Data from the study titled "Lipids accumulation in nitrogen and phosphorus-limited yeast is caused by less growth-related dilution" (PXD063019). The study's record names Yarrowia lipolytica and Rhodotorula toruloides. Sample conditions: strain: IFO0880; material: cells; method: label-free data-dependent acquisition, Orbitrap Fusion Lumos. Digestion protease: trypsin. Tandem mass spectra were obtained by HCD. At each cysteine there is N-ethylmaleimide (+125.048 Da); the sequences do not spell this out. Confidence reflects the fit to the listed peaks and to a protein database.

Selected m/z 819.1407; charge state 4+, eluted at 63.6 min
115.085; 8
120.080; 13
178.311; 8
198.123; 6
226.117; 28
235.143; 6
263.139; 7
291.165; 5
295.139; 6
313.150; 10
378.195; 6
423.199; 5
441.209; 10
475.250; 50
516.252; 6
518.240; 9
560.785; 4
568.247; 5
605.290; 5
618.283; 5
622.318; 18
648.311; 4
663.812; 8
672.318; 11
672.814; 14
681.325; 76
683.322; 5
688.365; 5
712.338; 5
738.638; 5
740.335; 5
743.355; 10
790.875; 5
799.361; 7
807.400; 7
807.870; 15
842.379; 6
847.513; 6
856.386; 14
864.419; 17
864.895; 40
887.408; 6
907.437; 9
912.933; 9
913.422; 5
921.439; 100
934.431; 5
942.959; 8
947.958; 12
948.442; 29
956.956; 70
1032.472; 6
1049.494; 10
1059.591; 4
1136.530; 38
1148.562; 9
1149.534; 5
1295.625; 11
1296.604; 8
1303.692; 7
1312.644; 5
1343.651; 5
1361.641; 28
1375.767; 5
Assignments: 291.165: y3 +SGK | 378.195: y4 +S | 475.250: y5 +P | 622.318: y6 +F | 807.400: y8 +GQ | 864.419: y9 +G | 921.439: y10 +G | 1049.494: y11 +Q | 1136.530: y12 +S | 1361.641: y14 +PQ | 681.325: y14++ | 683.322: b7 | 934.431: b9 +NH | 518.240: b10++ +T | 1148.562: b11 +L | 1295.625: b12 +F | 648.311: b12++ | 743.355: b13++ +W[Trp->Kynurenin] | 807.870: b14++ +E | 864.895: b15++ +N | 956.956: b17++ +LA | 605.290: y6-NH3 | 1032.472: y11-NH3 | 516.252: y11-H2O++ | 672.318: y14-H2O++ | 672.814: y14-NH3++ | 799.361: b14-NH3++ | 856.386: b15-NH3++ | 947.958: b17-H2O++ | 948.442: b17-NH3++ | 198.123: internal-PQ-CO | 226.117: internal-PQ | 295.139: internal-PQS-H2O | 313.150: internal-PQS | 441.209: internal-PQSQ | 120.080: F immonium
Matches:
1. FNGGGHINHTLFW[Trp->Kynurenin]ENLAPQSQGGGQFPSSGK: 0.90
Mods: oxidation to kynurenine on W13; Formula: C145H209N43O45; Calculated mass: 3272.5388 Da; Mass error: -1.5 ppm; Cleavages seen: 18 of 30; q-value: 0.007; Residues the ladder does not order: F1-I7, N8-H9, L16-A17, P18-Q19, G24-Q25, S29-K31